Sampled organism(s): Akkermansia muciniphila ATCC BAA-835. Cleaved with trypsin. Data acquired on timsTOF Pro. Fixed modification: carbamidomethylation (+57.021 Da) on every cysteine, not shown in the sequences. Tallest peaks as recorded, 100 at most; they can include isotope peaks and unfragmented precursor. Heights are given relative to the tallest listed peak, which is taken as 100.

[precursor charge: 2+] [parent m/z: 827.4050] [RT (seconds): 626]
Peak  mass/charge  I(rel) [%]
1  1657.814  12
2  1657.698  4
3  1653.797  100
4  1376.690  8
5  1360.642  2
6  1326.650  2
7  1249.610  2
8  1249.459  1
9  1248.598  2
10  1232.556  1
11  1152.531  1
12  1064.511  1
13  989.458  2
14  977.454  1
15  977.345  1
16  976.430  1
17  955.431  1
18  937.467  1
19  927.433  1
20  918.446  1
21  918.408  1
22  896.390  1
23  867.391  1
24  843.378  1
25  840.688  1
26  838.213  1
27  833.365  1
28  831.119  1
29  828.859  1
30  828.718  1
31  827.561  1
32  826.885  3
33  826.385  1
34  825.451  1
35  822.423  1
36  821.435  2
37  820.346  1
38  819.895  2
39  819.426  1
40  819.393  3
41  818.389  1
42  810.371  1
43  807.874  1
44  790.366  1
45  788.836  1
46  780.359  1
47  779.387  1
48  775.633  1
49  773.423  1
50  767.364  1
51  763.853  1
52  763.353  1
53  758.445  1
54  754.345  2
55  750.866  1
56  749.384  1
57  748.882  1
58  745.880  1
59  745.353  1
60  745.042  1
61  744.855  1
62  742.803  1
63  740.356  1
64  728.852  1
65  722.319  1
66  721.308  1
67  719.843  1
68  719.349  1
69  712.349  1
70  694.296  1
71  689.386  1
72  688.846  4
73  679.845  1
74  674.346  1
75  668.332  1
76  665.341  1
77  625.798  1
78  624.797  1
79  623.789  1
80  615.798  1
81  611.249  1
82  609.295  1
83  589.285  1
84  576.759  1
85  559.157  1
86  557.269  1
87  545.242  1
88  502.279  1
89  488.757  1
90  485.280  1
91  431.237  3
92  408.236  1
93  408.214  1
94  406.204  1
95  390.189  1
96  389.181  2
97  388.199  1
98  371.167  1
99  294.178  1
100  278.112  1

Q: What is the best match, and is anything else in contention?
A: YNKPSQDGVYAHFK - 0.99

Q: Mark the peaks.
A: 1653.797 p, 1376.690 y12, 688.846 y12 2+, 431.237 y3, 1249.610 y11 M+1, 1360.642 b12, 1248.598 y11, 754.345 b13 2+, 389.181 b3-NH3, 821.435 y7, 989.458 b9, 294.178 y2, 665.341 y5, 406.204 b3, 388.199 b3-H2O, 679.845 y12-H2O 2+, 576.759 b10 2+, 615.798 y11-H2O 2+, 833.365 b7, 745.880 y13 2+, 502.279 y4, 1152.531 b10, 918.446 y8-H2O, 278.112 b2, 818.389 p-H2O 2+, 1064.511 y9